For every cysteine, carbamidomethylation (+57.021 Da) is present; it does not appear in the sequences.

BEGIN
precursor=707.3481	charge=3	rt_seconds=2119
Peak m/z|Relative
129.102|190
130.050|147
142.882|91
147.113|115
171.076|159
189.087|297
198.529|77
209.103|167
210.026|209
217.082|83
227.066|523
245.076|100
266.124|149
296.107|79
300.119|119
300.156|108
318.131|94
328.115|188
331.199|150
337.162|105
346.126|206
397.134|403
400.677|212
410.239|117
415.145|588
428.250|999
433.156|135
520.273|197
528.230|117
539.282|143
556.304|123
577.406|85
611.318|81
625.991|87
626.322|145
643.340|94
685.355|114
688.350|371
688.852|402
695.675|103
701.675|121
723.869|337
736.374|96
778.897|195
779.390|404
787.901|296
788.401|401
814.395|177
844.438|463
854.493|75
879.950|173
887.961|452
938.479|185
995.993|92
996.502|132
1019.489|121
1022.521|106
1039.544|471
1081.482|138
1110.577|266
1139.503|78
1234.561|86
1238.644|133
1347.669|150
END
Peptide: [+42.0106]-SDTSLQAHQAPKEEQPPSK (confidence 99%)
Theoretical neutral mass: 2119.0182 Da | Share of listed intensity explained: 82% | Bond coverage: 16 of 18 | From protein: Protein dpy-30 homolog (LOC113497805, A0A7E5VYD1) | Organism: Trichoplusia ni | Stretches of unproven order: P11-K12, P17-S18
Peak identities: y1 147.113 | y3 331.199 | y4 428.250 | y5 556.304 | y6 685.355 | y7 814.395 | y9 1039.544 | y9^2 520.273 | y10 1110.577 | y11 1238.644 | y12^2 688.350 | y13^2 723.869 | y14^2 787.901 | y15^2 844.438 | y16^2 887.961 | y17^2 938.479 | y17^3 625.991 | y18^2 995.993 | b1 130.050 | b2 245.076 | b3 346.126 | b4 433.156 | b10 1081.482 | y1-H2O 129.102 | y4-H2O 410.239 | y5-NH3 539.282 | y9-NH3 1022.521 | y11-NH3^2 611.318 | y14-H2O^2 778.897 | y14-NH3^2 779.390 | b2-H2O 227.066 | b3-H2O 328.115 | b4-H2O 415.145 | b5-H2O 528.230 | a2 217.082 | a3 318.131 | parent-NH3^3 701.675 | int TS-H2O 171.076 | int TS 189.087 | int AH 209.103 | int HQ 266.124 | int QAH 337.162 | y17^3 isotope 626.322 | y12^2 isotope 688.852 | y14^2 isotope 788.401 | y18^2 isotope 996.502

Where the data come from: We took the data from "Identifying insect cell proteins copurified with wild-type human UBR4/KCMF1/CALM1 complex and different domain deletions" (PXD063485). Sample origin: Trichoplusia ni. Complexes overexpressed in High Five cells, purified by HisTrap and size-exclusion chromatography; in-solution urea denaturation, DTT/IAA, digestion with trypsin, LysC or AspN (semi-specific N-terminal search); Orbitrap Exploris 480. Sample details: strain: High Five cells; material: purified recombinant human UBR4/KCMF1/CALM1 complex with copurified insect proteins; extract: HisTrap affinity and size-exclusion purification. Proteolytic enzyme: trypsin. For these measurements the instrument was Orbitrap Exploris 480 and fragmentation was done by HCD.